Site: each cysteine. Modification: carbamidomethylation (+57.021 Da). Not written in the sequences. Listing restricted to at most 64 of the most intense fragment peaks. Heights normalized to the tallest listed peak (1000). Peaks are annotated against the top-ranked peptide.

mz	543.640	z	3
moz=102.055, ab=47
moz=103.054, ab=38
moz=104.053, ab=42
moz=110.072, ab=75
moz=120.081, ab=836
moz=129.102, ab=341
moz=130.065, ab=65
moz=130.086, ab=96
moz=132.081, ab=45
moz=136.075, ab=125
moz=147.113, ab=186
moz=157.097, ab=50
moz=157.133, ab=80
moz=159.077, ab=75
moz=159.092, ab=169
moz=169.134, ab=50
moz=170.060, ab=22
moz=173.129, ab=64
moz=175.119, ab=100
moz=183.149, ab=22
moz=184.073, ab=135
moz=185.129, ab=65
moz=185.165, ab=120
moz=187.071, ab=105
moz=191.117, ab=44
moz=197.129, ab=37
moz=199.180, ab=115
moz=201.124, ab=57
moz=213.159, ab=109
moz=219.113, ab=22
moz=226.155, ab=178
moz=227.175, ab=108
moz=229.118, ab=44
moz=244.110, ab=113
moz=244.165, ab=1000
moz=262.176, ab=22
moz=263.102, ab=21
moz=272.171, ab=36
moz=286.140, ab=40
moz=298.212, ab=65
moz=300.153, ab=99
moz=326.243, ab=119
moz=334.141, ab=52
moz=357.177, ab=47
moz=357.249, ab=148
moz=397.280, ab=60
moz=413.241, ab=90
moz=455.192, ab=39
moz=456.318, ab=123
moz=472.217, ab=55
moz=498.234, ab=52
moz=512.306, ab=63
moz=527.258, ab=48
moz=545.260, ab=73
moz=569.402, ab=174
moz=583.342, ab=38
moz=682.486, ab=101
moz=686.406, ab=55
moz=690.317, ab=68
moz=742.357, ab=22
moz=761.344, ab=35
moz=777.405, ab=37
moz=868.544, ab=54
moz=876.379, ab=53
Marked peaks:
mz,ion
147.113,y1+
244.165,y2+
357.249,y3+
456.318,y4+
569.402,y5+
682.486,y6+
868.544,y8+
244.110,b2+
472.217,b4+
690.317,b6+
876.379,b8+
129.102,y1-H2O+
130.086,y1-NH3+
226.155,y2-H2O+
157.097,internal GV
157.133,internal AL-CO
159.077,internal AD-CO
185.129,internal AL
185.165,internal LV-CO
187.071,internal AD
191.117,internal AF-CO
199.180,internal LL-CO
201.124,internal VE-CO
213.159,internal LV
219.113,internal AF
227.175,internal LL
229.118,internal VE
286.140,internal GVE
298.212,internal ALL
300.153,internal VEA
326.243,internal LLV
334.141,internal FAD
357.177,internal GVEA
397.280,internal ALLV
413.241,internal DALL
102.055,immonium E
120.081,immonium F
159.092,immonium W
Peptide call: WGVEAFADALLVIPK
P(correct): 0.99
Alternatives: none
PTMs: none; Elemental formula: C79H121N17O20; Theoretical neutral mass: 1627.8974 Da; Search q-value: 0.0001; Protein match: T-complex protein 1 subunit zeta (NCU09709, Q7S2R7); Position in protein: 438-452; Organism: Neurospora crassa

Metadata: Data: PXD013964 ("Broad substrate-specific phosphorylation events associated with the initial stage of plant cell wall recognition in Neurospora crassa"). This one is from Neurospora crassa. Sample details: strain: FGSC 2489; genotype: wild type; medium: Vogel's salts, pre-grown on 2% sucrose; treatment: glucomannodextrins; dose: 2 mM; time: 2 minute. Protease: trypsin. MS instrument: Q Exactive.